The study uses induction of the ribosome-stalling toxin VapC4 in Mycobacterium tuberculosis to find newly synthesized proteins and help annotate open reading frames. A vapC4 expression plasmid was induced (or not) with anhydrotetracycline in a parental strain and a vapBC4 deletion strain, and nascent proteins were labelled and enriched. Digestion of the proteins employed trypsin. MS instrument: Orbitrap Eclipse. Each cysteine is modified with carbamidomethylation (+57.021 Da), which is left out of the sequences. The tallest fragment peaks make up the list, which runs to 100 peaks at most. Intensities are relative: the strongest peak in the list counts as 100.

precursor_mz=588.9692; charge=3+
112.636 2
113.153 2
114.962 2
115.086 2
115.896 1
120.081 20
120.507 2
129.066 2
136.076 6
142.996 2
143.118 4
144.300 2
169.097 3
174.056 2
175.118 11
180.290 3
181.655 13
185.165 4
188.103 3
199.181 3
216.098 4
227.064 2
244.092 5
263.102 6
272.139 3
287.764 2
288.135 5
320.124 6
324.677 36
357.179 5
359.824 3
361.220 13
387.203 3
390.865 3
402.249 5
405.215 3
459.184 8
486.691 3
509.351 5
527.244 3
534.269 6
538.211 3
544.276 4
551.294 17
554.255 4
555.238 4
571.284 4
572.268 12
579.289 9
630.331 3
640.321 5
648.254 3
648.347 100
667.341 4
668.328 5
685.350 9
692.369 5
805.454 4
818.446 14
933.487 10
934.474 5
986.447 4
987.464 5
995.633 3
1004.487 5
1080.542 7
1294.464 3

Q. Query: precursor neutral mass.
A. 1763.886 Da, which is the difference m/z − 1.00728 multiplied by 3.

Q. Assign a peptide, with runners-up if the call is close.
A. NTDQLLFDGLPW[Trp->Kynurenin]VSR
Match confidence: high, 90%
Not ruled out: nothing close

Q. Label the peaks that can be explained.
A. {"y5": 648.347, "y5(2+)": 324.677, "imm F": 120.081, "y4": 551.294, "y7": 818.446, "y3": 361.220, "b5": 572.268, "y1": 175.118, "y8": 933.487, "b6": 685.350, "b4": 459.184, "y9": 1080.542, "FDG internal": 320.124, "FD internal": 263.102, "y4-NH3": 534.269, "PW[Trp->Kynurenin] internal": 288.135, "b6-NH3": 668.328, "DQL internal": 357.179, "DQ internal": 244.092, "a5": 544.276, "b5-NH3": 555.238, "b6-H2O": 667.341, "b5-H2O": 554.255, "b2": 216.098, "a2": 188.103, "y5-H2O": 630.331, "PW[Trp->Kynurenin]V internal": 387.203}

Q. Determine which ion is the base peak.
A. You are looking at y5 at m/z 648.347, which corresponds to the last 5 residues (PWVSR), charge 1+.

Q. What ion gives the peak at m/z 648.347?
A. The peak at m/z 648.347 is the ion y5, which here means the last 5 residues (PWVSR), charge 1+.

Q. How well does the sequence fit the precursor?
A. The calculated m/z is 588.9687, so the error is +0.9 ppm.